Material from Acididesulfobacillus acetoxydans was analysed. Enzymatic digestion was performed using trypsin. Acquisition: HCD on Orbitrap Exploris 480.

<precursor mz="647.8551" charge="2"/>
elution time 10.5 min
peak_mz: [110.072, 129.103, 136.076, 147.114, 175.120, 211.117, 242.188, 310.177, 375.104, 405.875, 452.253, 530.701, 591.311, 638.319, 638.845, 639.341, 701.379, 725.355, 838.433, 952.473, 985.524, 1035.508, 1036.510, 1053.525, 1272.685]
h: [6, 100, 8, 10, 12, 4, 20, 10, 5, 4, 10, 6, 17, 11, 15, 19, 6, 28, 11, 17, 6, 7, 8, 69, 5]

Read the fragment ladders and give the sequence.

A neutral mass of 1293.696 Da follows from the precursor at m/z 647.8551 with charge 2+.

For the y series, read from the C-terminus and start from water plus a proton (19.018):
y1 147.114: +128.096 = K
y2 310.177: +163.063 = Y
y4 452.253: +142.076 = maybe A + A
y? 638.319: +186.066 = a gap consistent with W, or A + D, or E + G
y? 725.355: +87.036 = S
y? 838.433: +113.078 = L/I
y? 952.473: +114.040 = N
y? 1053.525: +101.052 = T
From the end of the y ladder to the whole peptide (MH+): 241.18 = a gap consistent with K + L/I

b series (read from the N-terminus; start 1.007, a proton):
b2 242.188: +241.181 = a gap consistent with K + L/I
b? 985.524: +743.336 = a stretch that the mass alone does not identify
From the last b ion up to MH+ less water: 291.17 = a gap consistent with K + Y

Sequence with mass gaps: <gap 241.181>TNLS<gap 186.066><gap 142.076>YK. L stands for leucine or isoleucine, which have the same mass.

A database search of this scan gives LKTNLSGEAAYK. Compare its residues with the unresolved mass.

Gap 241.181 -> LK (241.179)
Gap 186.066 -> GE (186.064)
Gap 142.076 -> AA (142.074)
The whole peptide comes to 1293.693 Da, against 1293.696 measured.

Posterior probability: 99%
Ion assignments:
ion	m/z
y1	147.114
y2	310.177
y4	452.253
y6	638.319
y7	725.355
y8	838.433
y9	952.473
y10	1053.525
y11++	591.311
b2	242.188
b10	985.524
y1-H2O	129.103
y10-H2O	1035.508
y10-NH3	1036.510
precursor-H2O++	638.845
precursor-NH3++	639.341
Y immonium	136.076